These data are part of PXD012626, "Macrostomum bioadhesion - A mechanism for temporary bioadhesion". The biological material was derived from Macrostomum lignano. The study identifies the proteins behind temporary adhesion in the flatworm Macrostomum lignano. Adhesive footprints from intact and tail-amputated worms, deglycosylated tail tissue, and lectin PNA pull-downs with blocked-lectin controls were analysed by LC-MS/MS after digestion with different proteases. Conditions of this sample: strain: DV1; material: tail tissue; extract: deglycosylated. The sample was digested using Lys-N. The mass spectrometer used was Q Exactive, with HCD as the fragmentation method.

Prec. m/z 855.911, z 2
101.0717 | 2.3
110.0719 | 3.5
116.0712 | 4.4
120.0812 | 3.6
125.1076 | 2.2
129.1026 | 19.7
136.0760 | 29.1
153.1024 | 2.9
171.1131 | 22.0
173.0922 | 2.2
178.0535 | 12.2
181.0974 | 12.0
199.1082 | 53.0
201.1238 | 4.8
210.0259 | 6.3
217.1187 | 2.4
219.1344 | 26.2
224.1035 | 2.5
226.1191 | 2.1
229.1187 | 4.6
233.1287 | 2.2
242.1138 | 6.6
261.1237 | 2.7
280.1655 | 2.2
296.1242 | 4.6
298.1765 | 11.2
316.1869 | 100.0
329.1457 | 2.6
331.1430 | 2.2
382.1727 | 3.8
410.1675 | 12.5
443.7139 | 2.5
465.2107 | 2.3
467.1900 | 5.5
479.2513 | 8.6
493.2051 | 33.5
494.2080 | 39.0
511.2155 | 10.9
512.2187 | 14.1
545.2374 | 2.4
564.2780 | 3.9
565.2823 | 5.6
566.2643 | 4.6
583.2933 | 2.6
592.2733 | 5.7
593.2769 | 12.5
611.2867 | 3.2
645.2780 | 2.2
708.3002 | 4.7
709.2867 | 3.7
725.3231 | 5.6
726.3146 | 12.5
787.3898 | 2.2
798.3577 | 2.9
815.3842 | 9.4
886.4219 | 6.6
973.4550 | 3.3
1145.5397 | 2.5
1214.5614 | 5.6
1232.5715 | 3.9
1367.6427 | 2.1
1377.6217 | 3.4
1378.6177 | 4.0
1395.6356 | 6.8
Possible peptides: {"KNNQC(cam)GIASTASYPTV": "99%"}
Modifications: carbamidomethylation on C5 | Neutral mass: 1709.807 Da | Order not fixed by the main ion series: K1-C5, G6-I7, T10-A11, T15-V16
Peak assignments: 316.1869 [y3]; 136.0760 [Y immonium]; 219.1344 [y2]; 298.1765 [y3-H2O]; 815.3842 [b7]; 479.2513 [y4]; 1395.6356 [b13]; 886.4219 [b8]; 1214.5614 [b12-H2O]; 201.1238 [y2-H2O]; 1378.6177 [b13-NH3]; 1232.5715 [b12]; 1377.6217 [b13-H2O]; 973.4550 [b9]; 798.3577 [b7-NH3]; 443.7139 [b8++]; 1145.5397 [b11]; 101.0717 [Q immonium]; 331.1430 [internal C(cam)GI]; 645.2780 [b5]; 787.3898 [a7]; 1367.6427 [a13]; 226.1191 [b2-NH3]